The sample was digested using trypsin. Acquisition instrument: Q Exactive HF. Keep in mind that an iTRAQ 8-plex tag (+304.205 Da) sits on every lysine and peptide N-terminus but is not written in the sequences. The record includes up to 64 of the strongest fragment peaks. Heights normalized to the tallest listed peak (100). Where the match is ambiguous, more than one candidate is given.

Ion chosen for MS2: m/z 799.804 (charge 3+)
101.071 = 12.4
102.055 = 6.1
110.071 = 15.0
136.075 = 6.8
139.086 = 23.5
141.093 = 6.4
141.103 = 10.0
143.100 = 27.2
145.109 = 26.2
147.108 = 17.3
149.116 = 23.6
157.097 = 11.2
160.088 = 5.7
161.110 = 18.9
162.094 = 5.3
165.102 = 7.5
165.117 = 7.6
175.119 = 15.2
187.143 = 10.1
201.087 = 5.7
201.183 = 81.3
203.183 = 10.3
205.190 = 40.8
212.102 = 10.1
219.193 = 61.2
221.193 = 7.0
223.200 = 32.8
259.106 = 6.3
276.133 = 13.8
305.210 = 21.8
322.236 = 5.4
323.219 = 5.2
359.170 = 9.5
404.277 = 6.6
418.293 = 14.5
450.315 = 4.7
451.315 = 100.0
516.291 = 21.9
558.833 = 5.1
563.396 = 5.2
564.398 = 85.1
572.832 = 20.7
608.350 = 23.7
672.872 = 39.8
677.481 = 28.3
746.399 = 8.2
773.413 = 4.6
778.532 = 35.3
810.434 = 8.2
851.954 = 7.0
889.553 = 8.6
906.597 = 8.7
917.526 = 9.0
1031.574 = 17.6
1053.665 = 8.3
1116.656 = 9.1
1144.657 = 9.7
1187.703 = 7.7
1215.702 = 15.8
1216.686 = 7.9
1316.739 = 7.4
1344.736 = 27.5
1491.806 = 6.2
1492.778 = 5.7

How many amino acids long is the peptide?
15 residues long.

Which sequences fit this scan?
  VREVENLAEFQTILK	99%

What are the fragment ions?
101.071 [imm. Q], 102.055 [imm. E], 201.087 [internal AE], 276.133 [internal FQ], 305.210 [intact tag], 404.277 [b1], 451.315 [y1], 516.291 [b6^2], 564.398 [y2], 572.832 [b7^2], 608.350 [b8^2], 672.872 [b9^2], 677.481 [y3], 746.399 [b10^2], 778.532 [y4], 810.434 [b11^2], 851.954 [b12-H2O^2], 889.553 [y5-NH3], 906.597 [y5], 917.526 [b5], 1031.574 [b6], 1053.665 [y6], 1116.656 [a7], 1144.657 [b7], 1187.703 [a8], 1215.702 [b8], 1316.739 [a9], 1344.736 [b9], 1491.806 [b10]